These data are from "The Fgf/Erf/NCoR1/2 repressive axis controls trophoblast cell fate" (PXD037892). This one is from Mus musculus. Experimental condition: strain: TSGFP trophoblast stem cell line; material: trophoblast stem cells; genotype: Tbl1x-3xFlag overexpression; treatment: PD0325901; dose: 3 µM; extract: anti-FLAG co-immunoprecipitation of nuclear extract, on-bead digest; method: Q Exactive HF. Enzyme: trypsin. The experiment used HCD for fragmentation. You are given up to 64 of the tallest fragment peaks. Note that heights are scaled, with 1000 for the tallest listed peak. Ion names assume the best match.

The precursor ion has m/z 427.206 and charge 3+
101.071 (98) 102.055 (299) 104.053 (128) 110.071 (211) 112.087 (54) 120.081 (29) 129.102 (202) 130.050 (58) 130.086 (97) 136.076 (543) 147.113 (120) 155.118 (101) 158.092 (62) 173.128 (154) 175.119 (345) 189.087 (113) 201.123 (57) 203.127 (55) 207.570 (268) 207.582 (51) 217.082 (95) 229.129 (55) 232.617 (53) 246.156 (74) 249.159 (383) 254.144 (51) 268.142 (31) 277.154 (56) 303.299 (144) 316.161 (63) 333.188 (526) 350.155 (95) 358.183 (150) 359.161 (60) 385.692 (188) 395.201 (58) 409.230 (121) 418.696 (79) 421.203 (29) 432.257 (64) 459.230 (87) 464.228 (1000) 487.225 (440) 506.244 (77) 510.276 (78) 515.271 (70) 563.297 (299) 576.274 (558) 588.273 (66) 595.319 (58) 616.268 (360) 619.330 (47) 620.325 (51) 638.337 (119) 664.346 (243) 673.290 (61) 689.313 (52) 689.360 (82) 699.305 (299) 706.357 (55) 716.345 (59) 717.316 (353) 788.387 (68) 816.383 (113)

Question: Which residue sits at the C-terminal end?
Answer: Arginine, R.

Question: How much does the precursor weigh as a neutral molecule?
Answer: That works out to 1278.596 Da: (m/z − 1.00728) × 3.

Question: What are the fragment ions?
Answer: 175.119: y1 +R | 246.156: y2 +A | 333.188: y3 +S | 464.228: y4 +M | 232.617: y4^2+ | 563.297: y5 +V | 664.346: y6 +T | 358.183: b3 +RSN | 487.225: b4 +E | 616.268: b5 +E | 717.316: b6 +T | 359.161: b6^2+ | 816.383: b7 +V | 158.092: y1-17 | 229.129: y2-17 | 316.161: y3-17 | 699.305: b6-18 | 350.155: b6-18^2+ | 459.230: a4 | 588.273: a5 | 788.387: a7 | 421.203: parent-18^3+ | 173.128: TV-28 internal | 201.123: TV internal | 102.055: immonium E | 104.053: immonium M | 112.087: immonium R-17

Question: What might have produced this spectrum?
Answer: RSNEETVMSAR (prob. 99%)

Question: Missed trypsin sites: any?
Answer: Number missed: 1, directly after R1.

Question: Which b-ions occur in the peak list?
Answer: b3, b4, b5, b6 and b7.